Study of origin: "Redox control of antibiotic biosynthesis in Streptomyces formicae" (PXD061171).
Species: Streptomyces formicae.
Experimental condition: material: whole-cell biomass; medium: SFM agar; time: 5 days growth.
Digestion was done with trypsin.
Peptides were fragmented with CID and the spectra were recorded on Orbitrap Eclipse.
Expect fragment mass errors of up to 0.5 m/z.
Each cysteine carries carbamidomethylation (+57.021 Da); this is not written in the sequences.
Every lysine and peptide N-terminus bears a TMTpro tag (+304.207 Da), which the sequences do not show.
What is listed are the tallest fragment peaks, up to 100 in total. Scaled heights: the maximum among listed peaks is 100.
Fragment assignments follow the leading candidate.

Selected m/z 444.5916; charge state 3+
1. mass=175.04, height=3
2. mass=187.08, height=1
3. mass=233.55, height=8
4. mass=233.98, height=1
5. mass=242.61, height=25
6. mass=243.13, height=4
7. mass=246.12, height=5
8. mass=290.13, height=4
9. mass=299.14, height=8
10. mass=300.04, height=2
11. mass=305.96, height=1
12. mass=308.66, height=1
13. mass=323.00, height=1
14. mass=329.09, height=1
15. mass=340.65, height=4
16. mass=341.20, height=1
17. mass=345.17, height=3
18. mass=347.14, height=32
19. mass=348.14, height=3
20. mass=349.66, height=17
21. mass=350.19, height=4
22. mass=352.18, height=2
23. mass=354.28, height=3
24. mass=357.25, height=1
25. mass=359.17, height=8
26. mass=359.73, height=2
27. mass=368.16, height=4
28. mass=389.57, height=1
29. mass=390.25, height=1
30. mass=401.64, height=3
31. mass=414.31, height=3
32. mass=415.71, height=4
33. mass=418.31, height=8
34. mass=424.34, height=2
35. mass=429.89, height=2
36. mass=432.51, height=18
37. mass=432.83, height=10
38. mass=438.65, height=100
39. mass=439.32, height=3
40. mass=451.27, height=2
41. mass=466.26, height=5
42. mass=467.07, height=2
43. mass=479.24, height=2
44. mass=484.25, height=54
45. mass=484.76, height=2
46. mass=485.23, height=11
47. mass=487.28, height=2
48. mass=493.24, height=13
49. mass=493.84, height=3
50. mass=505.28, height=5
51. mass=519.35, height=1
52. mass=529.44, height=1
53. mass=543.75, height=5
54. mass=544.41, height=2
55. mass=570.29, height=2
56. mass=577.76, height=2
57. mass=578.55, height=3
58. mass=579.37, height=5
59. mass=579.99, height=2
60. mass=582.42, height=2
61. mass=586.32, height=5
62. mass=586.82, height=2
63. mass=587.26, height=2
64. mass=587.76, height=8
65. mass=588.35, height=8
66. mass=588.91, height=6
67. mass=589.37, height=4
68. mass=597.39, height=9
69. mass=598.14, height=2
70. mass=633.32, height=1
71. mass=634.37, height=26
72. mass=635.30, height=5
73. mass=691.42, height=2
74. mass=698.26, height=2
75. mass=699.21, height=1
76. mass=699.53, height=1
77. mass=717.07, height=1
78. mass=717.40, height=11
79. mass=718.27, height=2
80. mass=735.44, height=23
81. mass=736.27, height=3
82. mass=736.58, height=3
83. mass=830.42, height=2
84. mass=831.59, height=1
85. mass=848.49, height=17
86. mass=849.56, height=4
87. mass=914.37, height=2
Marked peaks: y(1) = 175.04; y(2) = 246.12; y(3) = 347.14; y(4) = 484.25; y(4)++ = 242.61; y(5) = 597.39; y(5)++ = 299.14; y(6)++ = 349.66; y(7)++ = 414.31; b(1) = 418.31; b(2) = 505.28; b(3) = 634.37; b(4) = 735.44; b(4)++ = 368.16; b(5) = 848.49; b(6)++ = 493.24; b(7)++ = 543.75; y(4)-H2O = 466.26; b(2)-H2O = 487.28; b(4)-H2O = 717.40; y(6)+++ or y(4)-H2O++ = 233.55; precursor-H2O+++ = 438.65; b(3) 13C = 635.30; b(4)-H2O 13C = 718.27; b(4) 13C = 736.27; b(5) 13C = 849.56
Leading candidate: ISETLHTAR
Probability correct: 99%
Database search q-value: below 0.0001 | From protein: Putative Adenosine kinase (KY5_2143c, A0A291Q602) | Protein's organism: Streptomyces formicae | Neutral mass: 1330.753 Da